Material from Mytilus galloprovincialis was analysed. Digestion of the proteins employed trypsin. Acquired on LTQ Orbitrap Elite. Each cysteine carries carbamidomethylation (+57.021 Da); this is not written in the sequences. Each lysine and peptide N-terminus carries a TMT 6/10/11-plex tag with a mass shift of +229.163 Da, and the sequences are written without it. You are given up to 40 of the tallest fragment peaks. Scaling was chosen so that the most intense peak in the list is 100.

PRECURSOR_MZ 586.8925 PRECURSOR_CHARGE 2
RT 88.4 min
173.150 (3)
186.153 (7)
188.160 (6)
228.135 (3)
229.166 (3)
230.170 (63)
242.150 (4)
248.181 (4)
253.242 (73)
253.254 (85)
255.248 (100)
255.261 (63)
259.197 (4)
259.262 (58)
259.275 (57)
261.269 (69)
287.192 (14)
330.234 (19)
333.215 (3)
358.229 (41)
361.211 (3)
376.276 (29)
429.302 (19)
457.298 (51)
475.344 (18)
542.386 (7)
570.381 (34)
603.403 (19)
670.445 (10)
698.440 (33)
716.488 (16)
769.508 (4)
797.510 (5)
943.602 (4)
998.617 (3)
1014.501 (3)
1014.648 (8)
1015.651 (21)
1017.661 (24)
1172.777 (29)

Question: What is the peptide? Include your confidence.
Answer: GAVIQVK
Estimated probability: 98%

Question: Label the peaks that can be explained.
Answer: {"230.17": "intact tag", "259.20": "a1", "287.19": "b1", "330.23": "a2", "358.23": "b2", "376.28": "y1", "429.30": "a3", "457.30": "b3", "475.34": "y2", "542.39": "a4", "570.38": "b4", "603.40": "y3", "670.45": "a5", "698.44": "b5", "716.49": "y4", "797.51": "b6", "1172.78": "precursor"}